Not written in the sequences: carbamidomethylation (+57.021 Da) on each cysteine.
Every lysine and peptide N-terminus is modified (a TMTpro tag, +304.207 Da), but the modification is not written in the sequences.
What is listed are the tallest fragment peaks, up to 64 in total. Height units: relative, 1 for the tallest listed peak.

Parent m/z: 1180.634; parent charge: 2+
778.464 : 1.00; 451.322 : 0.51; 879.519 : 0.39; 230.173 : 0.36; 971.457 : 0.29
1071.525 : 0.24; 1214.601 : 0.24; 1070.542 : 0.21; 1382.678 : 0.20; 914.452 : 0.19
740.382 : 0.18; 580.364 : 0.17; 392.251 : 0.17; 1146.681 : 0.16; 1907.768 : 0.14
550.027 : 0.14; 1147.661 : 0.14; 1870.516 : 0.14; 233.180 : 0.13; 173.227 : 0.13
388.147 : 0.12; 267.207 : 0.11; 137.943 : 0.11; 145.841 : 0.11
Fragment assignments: 392.25 b1; 451.32 y1; 580.36 y2; 740.38 b5; 778.46 y4; 879.52 y5; 914.45 b7; 971.46 b8; 1070.54 b9; 1146.68 y8; 1214.60 b11; 1382.68 b13
Match: SSSSSSSGVGSPAVTPTEK
Probability correct: 0.99
Runners-up: nothing close
Modifications: only the fixed ones
Molecular formula: C86[13C]14H168N22[15N]4O38
Theoretical neutral mass: 2359.2364 Da
Intensity explained: 67%
Protein: SLIT-ROBO Rho GTPase-activating protein 3 (Srgap3, Q812A2)
Residues: 1068-1086
Observed mass: 2359.253 Da

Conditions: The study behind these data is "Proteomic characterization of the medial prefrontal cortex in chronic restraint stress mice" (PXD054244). In terms of species, the sample is from Mus musculus. Sample conditions: material: medial prefrontal cortex. Protein digestion was performed with trypsin. Instrument for these spectra: Orbitrap Fusion Lumos.